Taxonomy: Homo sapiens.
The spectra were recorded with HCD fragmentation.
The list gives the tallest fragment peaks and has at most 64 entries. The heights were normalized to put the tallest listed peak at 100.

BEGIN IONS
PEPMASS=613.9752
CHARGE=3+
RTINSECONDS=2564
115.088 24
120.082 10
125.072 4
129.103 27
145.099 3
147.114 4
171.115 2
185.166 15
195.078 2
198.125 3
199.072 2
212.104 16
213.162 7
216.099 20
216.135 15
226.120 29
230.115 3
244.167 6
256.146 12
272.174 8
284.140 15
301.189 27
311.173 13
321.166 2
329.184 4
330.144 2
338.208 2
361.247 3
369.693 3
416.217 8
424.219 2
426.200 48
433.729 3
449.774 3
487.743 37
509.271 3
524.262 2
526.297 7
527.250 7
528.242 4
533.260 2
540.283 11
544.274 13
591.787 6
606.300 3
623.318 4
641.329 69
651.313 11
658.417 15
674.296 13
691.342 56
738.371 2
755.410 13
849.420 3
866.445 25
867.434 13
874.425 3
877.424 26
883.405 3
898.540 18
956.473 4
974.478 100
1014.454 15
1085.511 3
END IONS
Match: SKPNVDPQPWFQDGPK (99%)
Precursor mass error: +4.7 ppm | Intensity explained: 75% | Bond coverage: 12 of 15 | Protein: LIM domain-containing protein 1 (LIMD1, Q9UGP4) | Location: 327-342 | Observed mass: 1838.904 Da | Residues whose order the peaks leave open: S1-K2, P3-V5
Identified fragments: 147.114 y_1, 244.167 y_2, 301.189 y_3, 416.217 y_4, 544.274 y_5, 691.342 y_6, 877.424 y_7, 974.478 y_8, 487.743 y_8(2+), 216.135 b_2, 526.297 b_5, 641.329 b_6, 321.166 b_6(2+), 738.371 b_7, 369.693 b_7(2+), 866.445 b_8, 433.729 b_8(2+), 129.103 y_1-H2O, 527.250 y_5-NH3, 956.473 y_8-H2O, 1085.511 y_9-NH3, 591.787 y_10-NH3(2+), 198.125 b_2-H2O, 509.271 b_5-NH3, 623.318 b_6-H2O, 849.420 b_8-NH3, 212.104 internal PN, 226.120 internal PQ, 256.146 internal PW-CO, 284.140 internal PW, 311.173 internal PNV, 426.200 internal PNVD, 651.313 internal PNVDPQ, 674.296 internal PWFQD, 120.082 immonium F